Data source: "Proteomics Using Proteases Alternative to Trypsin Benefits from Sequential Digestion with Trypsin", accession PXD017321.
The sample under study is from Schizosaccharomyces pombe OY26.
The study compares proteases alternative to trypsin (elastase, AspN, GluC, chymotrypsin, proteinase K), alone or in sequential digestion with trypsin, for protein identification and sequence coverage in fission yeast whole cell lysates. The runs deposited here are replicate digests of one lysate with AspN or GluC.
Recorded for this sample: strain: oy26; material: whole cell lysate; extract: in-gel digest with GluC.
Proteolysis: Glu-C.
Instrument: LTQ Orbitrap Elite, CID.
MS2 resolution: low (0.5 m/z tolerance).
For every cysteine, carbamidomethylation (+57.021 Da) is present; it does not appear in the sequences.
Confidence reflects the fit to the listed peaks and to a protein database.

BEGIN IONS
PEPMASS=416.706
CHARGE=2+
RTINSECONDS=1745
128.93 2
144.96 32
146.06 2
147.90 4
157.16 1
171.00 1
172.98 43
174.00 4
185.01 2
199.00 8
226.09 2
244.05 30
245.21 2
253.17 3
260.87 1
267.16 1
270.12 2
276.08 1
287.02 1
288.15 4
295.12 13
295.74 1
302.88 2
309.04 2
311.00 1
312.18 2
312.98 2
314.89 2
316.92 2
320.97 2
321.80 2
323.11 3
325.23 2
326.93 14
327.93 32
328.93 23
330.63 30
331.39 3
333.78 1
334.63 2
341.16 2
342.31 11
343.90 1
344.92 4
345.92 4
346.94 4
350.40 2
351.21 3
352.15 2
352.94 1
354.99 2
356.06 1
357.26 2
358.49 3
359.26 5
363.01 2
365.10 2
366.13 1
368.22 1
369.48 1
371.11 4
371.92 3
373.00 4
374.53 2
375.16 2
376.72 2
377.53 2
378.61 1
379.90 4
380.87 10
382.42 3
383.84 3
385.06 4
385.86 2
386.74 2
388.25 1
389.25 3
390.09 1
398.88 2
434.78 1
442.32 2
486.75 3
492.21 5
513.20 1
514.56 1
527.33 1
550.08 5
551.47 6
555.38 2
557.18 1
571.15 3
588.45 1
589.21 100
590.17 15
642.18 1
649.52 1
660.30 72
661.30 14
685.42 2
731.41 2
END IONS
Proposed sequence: TAAPSEKE
Certainty: high
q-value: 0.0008
Taxon: Schizosaccharomyces pombe
Observed mass: 831.397 Da
Stretches of unproven order: T1-A2, S5-K7
Interpreted peaks:
y1+	147.90
y4+	492.21
y5+	589.21
y5++	295.12
y6+	660.30
y6++	330.63
b2+	172.98
b3+	244.05
b4+	341.16
b7+	685.42
y5-H2O+	571.15
b3-H2O+	226.09
b4-H2O+	323.11
a2+	144.96
y5+ iso1	590.17
y6+ iso1	661.30